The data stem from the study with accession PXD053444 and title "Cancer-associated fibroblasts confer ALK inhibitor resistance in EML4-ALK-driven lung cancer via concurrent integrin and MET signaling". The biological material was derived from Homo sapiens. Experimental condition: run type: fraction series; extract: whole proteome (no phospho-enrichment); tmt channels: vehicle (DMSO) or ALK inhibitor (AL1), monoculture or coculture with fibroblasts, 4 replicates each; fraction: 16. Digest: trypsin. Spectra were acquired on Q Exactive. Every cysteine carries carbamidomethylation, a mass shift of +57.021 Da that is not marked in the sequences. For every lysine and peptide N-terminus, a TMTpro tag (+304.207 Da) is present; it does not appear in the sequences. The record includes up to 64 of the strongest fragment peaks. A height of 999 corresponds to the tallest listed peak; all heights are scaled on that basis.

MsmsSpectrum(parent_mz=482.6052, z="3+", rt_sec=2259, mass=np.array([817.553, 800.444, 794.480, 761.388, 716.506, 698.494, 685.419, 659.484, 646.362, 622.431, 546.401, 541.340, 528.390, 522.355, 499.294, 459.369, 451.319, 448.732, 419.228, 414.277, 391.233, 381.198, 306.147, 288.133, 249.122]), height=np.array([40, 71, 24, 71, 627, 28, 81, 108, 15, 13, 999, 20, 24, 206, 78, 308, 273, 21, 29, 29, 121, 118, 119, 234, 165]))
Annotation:
381.20,b4(2+)
414.28,a1
451.32,y1
499.29,b2
522.36,y2
646.36,b3
685.42,y3
761.39,b4
800.44,y4
Rank 1: HGFDYAK, confident
PTMs: only the fixed ones | Molecular formula: C55[13C]14H102N12[15N]4O17 | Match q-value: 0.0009 | Taxon: Homo sapiens | Precursor neutral mass: 1444.794 Da